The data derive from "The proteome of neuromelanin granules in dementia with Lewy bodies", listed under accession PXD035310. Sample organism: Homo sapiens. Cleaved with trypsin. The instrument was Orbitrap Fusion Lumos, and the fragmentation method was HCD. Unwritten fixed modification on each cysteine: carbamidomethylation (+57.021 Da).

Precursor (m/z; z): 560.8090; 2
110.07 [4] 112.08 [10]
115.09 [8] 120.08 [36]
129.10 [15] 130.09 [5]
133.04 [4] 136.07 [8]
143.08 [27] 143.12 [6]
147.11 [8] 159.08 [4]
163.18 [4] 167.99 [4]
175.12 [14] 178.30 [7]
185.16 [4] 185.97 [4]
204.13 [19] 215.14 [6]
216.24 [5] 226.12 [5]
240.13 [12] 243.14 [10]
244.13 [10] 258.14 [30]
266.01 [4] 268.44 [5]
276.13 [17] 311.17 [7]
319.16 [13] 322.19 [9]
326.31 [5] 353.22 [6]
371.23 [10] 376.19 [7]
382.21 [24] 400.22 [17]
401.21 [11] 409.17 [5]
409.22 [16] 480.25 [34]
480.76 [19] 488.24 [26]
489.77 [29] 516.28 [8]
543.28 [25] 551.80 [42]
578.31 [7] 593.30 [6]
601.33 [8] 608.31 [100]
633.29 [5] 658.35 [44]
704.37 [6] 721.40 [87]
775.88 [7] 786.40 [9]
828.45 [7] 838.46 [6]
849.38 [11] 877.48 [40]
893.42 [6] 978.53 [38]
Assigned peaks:
y1+ +R	175.12
y2+ +F	322.19
y3+ +S	409.22
y4+ +A	480.25
y5+ +Q	608.31
y6+ +I	721.40
y7+ +K[Formyl]	877.48
y8+ +T	978.53
y8++	489.77
b2+ +AA	143.08
b3+ +T	244.13
b4+ +K[Formyl]	400.22
y6-NH3+	704.37
y8-H2O++	480.76
y9-H2O++	516.28
b3-H2O+	226.12
b4-H2O+	382.21
a2+	115.09
precursor-H2O++	551.80
internal AS	159.08
internal TK[Formyl]-H2O	240.13
internal TK[Formyl]	258.14
internal TK[Formyl]I-H2O	353.22
internal TK[Formyl]I	371.23
immonium F	120.08
Interpretation: AATK[Formyl]IQASFR
Estimated probability: 0.90
Other possibilities: none in contention
Elemental formula: C49H81N15O15; Calculated mass: 1119.6037 Da; Error: -0.2 ppm; Matched intensity: 63%; Bond coverage: 8 of 9; From protein: Neuromodulin (GAP43, P17677); Taxon: Homo sapiens